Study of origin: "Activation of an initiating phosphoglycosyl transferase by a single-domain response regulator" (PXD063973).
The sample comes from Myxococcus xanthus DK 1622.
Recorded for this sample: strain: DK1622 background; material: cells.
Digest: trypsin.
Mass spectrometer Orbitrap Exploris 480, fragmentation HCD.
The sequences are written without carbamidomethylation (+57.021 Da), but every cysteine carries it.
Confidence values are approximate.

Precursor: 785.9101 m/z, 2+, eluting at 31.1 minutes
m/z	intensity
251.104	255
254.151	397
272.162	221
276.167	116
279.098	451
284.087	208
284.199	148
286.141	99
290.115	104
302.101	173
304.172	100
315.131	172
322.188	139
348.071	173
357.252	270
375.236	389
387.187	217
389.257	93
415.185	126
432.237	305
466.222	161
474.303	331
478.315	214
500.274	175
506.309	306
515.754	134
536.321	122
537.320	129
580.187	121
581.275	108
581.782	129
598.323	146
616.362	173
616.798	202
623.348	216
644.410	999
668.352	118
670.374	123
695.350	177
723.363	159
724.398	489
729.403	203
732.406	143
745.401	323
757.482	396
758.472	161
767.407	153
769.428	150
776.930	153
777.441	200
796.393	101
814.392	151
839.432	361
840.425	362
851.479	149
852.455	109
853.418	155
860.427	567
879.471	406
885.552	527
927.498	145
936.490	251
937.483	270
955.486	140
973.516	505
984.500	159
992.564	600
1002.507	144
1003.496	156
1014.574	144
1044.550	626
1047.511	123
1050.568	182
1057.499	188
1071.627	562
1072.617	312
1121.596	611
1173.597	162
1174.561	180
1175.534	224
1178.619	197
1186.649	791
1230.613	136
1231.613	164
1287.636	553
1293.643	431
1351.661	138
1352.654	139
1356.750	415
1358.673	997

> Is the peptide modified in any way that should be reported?
No.

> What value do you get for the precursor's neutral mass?
1569.806 Da, i.e. (m/z − 1.00728) × 2.

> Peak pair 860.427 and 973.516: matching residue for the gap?
Spacing 113.089 -> leucine or isoleucine (L/I), residue mass 113.084.

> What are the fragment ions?
y3 432.237 | y5 616.362 | y6 745.401 | y7 860.427 | y8 973.516 | y9 1044.550 | y10 1173.597 | y11 1230.613 | y12 1287.636 | y13 1358.673 | b3 284.199 | b7 598.323 | b10 955.486 | b12-H2O 1121.596 | internal AGGE 315.131 | y11 isotope 1231.613

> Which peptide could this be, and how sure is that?
VLAGGEALDEALWAR
P(correct): 0.90